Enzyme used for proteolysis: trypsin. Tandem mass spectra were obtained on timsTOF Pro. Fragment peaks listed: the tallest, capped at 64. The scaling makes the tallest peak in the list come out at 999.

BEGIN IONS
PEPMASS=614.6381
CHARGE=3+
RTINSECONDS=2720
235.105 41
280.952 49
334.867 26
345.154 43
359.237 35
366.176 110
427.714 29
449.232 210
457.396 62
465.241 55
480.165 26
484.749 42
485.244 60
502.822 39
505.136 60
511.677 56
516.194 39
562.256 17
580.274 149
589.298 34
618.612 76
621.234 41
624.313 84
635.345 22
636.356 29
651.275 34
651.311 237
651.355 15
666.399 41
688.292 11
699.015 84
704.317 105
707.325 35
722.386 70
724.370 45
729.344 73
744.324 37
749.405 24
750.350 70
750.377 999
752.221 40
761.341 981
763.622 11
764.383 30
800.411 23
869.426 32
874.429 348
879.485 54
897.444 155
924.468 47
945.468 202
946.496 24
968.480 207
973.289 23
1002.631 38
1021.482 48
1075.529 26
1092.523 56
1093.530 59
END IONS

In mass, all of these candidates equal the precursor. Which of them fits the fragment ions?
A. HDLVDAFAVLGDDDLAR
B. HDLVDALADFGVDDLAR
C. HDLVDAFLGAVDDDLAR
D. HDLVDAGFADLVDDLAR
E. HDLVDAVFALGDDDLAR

E; HDLVDAVFALGDDDLAR. Compare the matched b and y ions: 12 for A, 7 for B, 10 for C, 6 for D and 16 for E.

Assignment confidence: secure
Fragment assignments: y3 359.237 | b3 366.176 | b8²⁺ 449.232 | b4 465.241 | b9²⁺ 484.749 | b5-H2O 562.256 | b5 580.274 | y5 589.298 | b6 651.311 | y6 704.317 | a7 722.386 | y7-NH3 744.324 | b7 750.377 | y7 761.341 | y8 874.429 | b8 897.444 | y9 945.468 | b9 968.480 | y10 1092.523 | y10 iso1 1093.530